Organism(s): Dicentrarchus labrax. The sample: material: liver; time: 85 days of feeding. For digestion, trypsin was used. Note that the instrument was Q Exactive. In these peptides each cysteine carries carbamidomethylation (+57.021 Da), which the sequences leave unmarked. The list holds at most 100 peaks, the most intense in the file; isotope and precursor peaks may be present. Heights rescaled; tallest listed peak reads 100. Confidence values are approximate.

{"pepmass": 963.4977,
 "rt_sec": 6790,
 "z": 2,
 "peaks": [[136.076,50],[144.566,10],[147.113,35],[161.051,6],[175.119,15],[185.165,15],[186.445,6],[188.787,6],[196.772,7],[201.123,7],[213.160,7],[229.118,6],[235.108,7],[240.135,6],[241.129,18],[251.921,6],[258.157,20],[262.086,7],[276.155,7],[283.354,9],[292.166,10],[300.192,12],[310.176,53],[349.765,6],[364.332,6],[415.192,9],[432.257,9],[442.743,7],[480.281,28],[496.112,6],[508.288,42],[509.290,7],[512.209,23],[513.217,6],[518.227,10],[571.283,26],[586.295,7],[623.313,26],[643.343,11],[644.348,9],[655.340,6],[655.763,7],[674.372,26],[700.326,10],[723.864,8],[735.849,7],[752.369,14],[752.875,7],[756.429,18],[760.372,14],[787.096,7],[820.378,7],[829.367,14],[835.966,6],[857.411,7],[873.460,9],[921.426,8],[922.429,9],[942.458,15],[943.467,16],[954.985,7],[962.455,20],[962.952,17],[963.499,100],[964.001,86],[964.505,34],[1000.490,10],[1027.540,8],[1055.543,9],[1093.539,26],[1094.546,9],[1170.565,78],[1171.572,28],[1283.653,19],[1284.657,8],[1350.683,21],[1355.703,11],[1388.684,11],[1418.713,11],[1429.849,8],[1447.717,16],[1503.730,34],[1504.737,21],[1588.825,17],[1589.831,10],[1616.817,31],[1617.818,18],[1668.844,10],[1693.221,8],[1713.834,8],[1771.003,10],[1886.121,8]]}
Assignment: TRPTDEELLDLYGLYK (99%)
Mods: none
Monoisotopic mass: 1924.9782 Da
Precursor mass error: +1.4 ppm
Explained intensity: 61%
Protein: Acyl-CoA binding domain containing 7 (A0A8C4I8X7)
Protein positions: 21-36
Protein's organism: Dicentrarchus labrax
Labelled peaks:
  136.076 imm(Y)
  147.113 y1
  201.123 internal LD-28
  229.118 internal LD
  241.129 b2-17
  258.157 b2
  292.166 y2-18
  310.176 y2
  480.281 y4
  571.283 b5
  643.343 y5
  644.348 y5 M+1
  700.326 b6
  723.864 b12^2
  752.369 b13^2
  752.875 b13^2 M+1
  756.429 y6
  829.367 b7
  942.458 b8
  943.467 b8 M+1
  954.985 p-17^2
  963.499 p^2
  964.001 p^2 M+1
  964.505 p^2 M+2
  1027.540 a9
  1055.543 b9
  1170.565 b10
  1171.572 b10 M+1
  1283.653 b11
  1284.657 b11 M+1
  1355.703 y11
  1503.730 b13
  1504.737 b13 M+1
  1588.825 a14
  1589.831 a14 M+1
  1616.817 b14
  1617.818 b14 M+1
  1668.844 y14